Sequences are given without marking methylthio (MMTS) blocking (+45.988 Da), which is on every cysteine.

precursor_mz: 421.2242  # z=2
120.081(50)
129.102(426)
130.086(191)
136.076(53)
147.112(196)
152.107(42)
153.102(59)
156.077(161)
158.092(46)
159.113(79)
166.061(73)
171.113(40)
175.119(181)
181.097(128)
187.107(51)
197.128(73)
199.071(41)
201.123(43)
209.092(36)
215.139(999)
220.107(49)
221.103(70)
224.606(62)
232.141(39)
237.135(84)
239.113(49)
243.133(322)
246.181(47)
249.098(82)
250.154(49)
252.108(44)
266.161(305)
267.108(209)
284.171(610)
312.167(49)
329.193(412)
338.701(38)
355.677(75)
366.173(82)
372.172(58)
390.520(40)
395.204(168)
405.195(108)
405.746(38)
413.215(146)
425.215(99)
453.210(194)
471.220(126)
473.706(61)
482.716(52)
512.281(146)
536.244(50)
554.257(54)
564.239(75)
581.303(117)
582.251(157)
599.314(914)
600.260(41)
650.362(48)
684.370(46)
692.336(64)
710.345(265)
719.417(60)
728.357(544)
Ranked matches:
1. LESVEHK, 99%
Chemical formula: C36H60N10O13; Theoretical neutral mass: 840.4341 Da; Error: -0.3 ppm; Precursor neutral mass: 840.434 Da; Specificity: one end was not made by the enzyme
Annotation:
m/z 129.102: y1-18
m/z 130.086: y1-17
m/z 147.112: y1
m/z 159.113: SV-28 internal
m/z 187.107: SV internal
m/z 215.139: a2
m/z 239.113: EH-28 internal
m/z 243.133: b2
m/z 249.098: EH-18 internal
m/z 266.161: y2-18
m/z 267.108: EH internal
m/z 284.171: y2
m/z 355.677: y6-18(2+)
m/z 395.204: y3-18
m/z 413.215: y3
m/z 453.210: SVEH internal
m/z 512.281: y4
m/z 581.303: y5-18
m/z 599.314: y5
m/z 710.345: y6-18
m/z 728.357: y6

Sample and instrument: Sampled organism(s): Marchantia polymorpha. The peptides result from digestion with trypsin. Precursors were fragmented using HCD; instrument: Orbitrap Exploris 480.